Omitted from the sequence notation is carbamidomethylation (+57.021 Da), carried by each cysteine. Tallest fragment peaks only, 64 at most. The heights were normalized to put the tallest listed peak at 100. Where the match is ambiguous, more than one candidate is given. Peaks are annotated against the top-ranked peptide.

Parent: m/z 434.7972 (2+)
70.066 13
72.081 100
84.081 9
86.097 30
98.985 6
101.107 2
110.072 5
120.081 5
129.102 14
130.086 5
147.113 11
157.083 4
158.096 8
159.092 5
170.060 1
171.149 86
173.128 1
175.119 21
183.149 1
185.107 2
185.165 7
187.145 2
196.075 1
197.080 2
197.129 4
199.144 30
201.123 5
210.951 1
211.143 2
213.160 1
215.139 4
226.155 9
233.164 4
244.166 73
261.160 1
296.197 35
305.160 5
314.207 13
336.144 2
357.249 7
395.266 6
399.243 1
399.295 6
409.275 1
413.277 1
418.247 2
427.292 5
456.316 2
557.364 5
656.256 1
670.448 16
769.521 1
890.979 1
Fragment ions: 147.113 y1 | 244.166 y2 | 357.249 y3 | 456.316 y4 | 557.364 y5 | 670.448 y6 | 769.521 y7 | 199.144 b2 | 413.277 b4 | 129.102 y1-H2O | 130.086 y1-NH3 | 226.155 y2-H2O | 395.266 b4-H2O | 171.149 a2 | 173.128 TV-CO internal | 183.149 IP-CO internal | 185.165 VL-CO internal | 187.145 LT-CO internal | 197.129 LT-H2O internal | 201.123 TV internal | 211.143 IP internal | 213.160 VL internal | 215.139 LT internal | 296.197 VLT-H2O internal | 314.207 VLT internal | 427.292 LTVI internal | 70.066 imm. P | 72.081 imm. V | 84.081 imm. K-NH3 | 86.097 imm. L/I | 101.107 imm. K
Best match: VVLTVIPK - secure, 99%
Formula: C42H77N9O10
Calculated mass: 867.5793 Da
Precursor mass error: +0.6 ppm
Bond coverage: 7 of 7

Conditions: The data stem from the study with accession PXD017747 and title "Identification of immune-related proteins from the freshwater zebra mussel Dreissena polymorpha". Sample species: Dreissena polymorpha. Peptides were generated by digestion with trypsin. Analysis was carried out on Q Exactive HF.